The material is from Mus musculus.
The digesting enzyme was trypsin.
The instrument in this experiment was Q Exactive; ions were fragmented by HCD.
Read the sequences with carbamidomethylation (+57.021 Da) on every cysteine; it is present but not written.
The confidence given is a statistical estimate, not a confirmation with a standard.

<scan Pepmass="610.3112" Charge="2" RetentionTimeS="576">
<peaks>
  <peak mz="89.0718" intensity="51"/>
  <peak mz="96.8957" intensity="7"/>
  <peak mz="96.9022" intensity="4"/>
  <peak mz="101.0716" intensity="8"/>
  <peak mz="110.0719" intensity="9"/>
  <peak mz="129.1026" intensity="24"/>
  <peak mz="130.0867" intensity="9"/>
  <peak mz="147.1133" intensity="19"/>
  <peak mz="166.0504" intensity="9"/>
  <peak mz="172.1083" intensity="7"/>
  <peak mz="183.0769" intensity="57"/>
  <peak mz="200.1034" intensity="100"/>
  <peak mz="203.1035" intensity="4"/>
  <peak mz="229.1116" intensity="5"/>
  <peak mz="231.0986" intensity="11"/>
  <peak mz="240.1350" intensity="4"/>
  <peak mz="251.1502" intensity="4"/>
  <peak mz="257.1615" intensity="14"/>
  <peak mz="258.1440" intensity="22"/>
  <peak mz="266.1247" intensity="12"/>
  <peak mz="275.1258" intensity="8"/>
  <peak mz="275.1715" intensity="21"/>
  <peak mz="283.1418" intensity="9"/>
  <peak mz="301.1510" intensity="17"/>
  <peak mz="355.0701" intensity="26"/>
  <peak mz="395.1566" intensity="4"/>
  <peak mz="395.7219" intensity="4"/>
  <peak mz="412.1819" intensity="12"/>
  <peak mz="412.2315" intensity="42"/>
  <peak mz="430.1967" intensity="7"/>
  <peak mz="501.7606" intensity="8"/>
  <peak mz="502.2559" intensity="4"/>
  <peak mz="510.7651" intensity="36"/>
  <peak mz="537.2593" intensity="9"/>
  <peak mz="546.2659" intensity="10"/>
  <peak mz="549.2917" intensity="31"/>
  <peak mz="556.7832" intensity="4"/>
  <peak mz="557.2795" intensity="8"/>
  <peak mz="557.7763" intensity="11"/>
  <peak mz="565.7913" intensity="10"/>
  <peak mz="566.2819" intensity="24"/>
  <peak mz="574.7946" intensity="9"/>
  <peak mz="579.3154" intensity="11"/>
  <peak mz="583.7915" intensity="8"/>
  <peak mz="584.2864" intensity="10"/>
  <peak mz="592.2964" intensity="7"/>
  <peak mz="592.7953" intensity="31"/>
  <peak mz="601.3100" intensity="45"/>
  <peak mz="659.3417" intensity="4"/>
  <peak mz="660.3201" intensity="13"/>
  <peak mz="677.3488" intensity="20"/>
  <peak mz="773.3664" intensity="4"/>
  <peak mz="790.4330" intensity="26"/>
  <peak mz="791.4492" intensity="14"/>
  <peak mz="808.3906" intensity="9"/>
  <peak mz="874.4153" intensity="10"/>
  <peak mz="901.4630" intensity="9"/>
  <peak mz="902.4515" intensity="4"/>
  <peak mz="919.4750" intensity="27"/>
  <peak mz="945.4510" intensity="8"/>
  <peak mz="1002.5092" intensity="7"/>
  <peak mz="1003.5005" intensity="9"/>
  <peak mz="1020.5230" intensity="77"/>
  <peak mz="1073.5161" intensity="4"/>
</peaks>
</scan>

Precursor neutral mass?
M = (m/z − 1.00728) × 2 = 1218.608 Da.

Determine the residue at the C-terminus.
Lysine, i.e. K.

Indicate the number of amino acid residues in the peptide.
It contains 10 residues.

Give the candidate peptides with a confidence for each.
AQTELQHHQK
Chance of being right: 99%
Other possibilities: nothing close

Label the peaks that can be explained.
  101.07 imm Q
  110.07 imm H
  129.10 y1-H2O
  130.09 y1-NH3
  147.11 y1
  172.11 a2
  183.08 b2-NH3
  200.10 b2
  203.10 int(TE-CO)
  231.10 int(TE)
  257.16 y2-H2O
  258.14 y2-NH3
  266.12 int(QH)
  275.13 int(HH)
  275.17 y2
  283.14 b3-H2O
  301.15 b3
  395.72 y6^2
  412.18 b4-H2O
  412.23 y3
  430.20 b4
  501.76 y8-H2O^2
  502.26 y8-NH3^2
  510.77 y8^2
  537.26 b9^2
  549.29 y4
  565.79 y9-H2O^2
  566.28 y9-NH3^2
  574.79 y9^2
  601.31 precursor-H2O^2
  660.32 y5-NH3
  677.35 y5
  790.43 y6
  808.39 b7
  901.46 y7-H2O
  902.45 y7-NH3
  919.48 y7
  945.45 b8
  1002.51 y8-H2O
  1003.50 y8-NH3
  1020.52 y8
  1073.52 b9

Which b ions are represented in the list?
b2, b3, b4, b7, b8 and b9.

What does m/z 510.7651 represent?
The ion y8^2 accounts for m/z 510.7651: the last 8 residues (TELQHHQK), charge 2+.